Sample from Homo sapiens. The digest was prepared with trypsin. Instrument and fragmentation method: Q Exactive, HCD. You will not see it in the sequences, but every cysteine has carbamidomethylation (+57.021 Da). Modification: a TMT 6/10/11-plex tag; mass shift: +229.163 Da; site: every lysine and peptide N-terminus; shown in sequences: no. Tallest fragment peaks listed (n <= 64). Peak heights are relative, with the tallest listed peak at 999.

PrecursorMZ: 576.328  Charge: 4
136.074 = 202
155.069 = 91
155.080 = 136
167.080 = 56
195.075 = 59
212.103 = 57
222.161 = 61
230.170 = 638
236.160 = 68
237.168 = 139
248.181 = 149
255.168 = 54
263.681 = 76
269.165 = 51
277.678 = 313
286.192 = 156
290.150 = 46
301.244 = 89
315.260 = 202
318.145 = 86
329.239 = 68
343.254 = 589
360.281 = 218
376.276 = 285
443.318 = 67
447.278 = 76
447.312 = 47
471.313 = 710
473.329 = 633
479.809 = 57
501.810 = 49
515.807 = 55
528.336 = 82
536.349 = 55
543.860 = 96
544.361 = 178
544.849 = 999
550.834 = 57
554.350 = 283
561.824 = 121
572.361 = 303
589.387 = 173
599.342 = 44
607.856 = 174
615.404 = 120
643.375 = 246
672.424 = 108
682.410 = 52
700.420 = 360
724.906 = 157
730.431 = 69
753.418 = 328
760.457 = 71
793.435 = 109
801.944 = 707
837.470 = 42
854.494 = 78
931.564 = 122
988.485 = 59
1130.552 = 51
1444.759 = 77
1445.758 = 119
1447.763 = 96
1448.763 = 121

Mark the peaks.
imm(Y) (136.074); internal PG (155.080); cleaved tag (230.170); y2++ (237.168); a1 (315.260); internal PGY (318.145); b1 (343.254); y1 (376.276); a2 (443.318); b2 (471.313); y2 (473.329); y3 (544.361); y8++ (550.834); b3-H2O (554.350); b3 (572.361); y9-NH3++ (599.342); y9++ (607.856); y4 (615.404); y10++ (643.375); a4 (672.424); b4-H2O (682.410); b4 (700.420); y11++ (724.906); y5 (730.431); y12++ (753.418); y13-NH3++ (793.435); y13++ (801.944); b6-NH3 (837.470); b6 (854.494)

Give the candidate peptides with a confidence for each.
IQTQPGYANTLRDAAPK
Reliability: 0.99

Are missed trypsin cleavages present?
Yes: after R12 (1 in all).

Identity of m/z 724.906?
m/z 724.906 is identified as y11++, representing the last 11 residues (YANTLRDAAPK), charge 2+.

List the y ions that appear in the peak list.
y1, y2, y3, y4, y5, y8, y9, y10, y11, y12 and y13.

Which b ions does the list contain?
b1, b2, b3, b4 and b6.